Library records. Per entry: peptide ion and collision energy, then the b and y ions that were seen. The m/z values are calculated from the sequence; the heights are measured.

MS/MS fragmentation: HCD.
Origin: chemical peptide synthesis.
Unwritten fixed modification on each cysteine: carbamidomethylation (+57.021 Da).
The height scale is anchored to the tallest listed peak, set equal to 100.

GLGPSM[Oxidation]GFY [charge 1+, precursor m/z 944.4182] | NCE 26
```text
228.134 | 2.0 <b3>,
325.187 | 2.0 <b4>,
329.150 | 2.0 <y2>,
412.219 | 5.0 <b5>,
533.206 | 13.0 <y4>,
559.254 | 19.0 <b6>,
616.276 | 11.0 <b7>,
620.238 | 3.0 <y5>,
717.291 | 56.0 <y6>,
763.344 | 36.0 <b8>,
774.313 | 100.0 <y7>,
887.397 | 3.0 <y8>
```

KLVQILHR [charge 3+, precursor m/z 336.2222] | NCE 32
```text
156.593 | 10.0 <y2 2+>,
175.119 | 89.0 <y1>,
213.135 | 4.0 <y3 2+>,
242.186 | 8.0 <b2>,
312.178 | 100.0 <y2>,
341.255 | 18.0 <b3>,
383.240 | 3.0 <y6 2+>,
425.262 | 89.0 <y3>,
469.313 | 7.0 <b4>,
538.346 | 46.0 <y4>,
666.405 | 42.0 <y5>,
765.473 | 9.0 <y6>
```

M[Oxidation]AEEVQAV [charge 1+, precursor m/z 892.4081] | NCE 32
```text
118.086 | 7.0 <y1>,
219.080 | 74.0 <b2>,
317.182 | 10.0 <y3>,
348.122 | 69.0 <b3>,
477.165 | 100.0 <b4>,
576.233 | 29.0 <b5>,
704.292 | 8.0 <b6>,
775.329 | 10.0 <b7>
```

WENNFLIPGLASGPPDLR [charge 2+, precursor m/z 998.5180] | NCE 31
```text
175.119 | 2.0 <y1>,
288.203 | 22.0 <y2>,
316.129 | 4.0 <b2>,
430.172 | 3.0 <b3>,
544.215 | 2.0 <b4>,
597.336 | 3.0 <y5>,
654.357 | 3.0 <y6>,
691.283 | 5.0 <b5>,
741.389 | 3.0 <y7>,
804.367 | 4.0 <b6>,
812.426 | 5.0 <y8>,
917.452 | 2.0 <b7>,
982.532 | 3.0 <y10>,
1079.584 | 100.0 <y11>,
1192.668 | 16.0 <y12>,
1305.753 | 10.0 <y13>,
1452.821 | 3.0 <y14>
```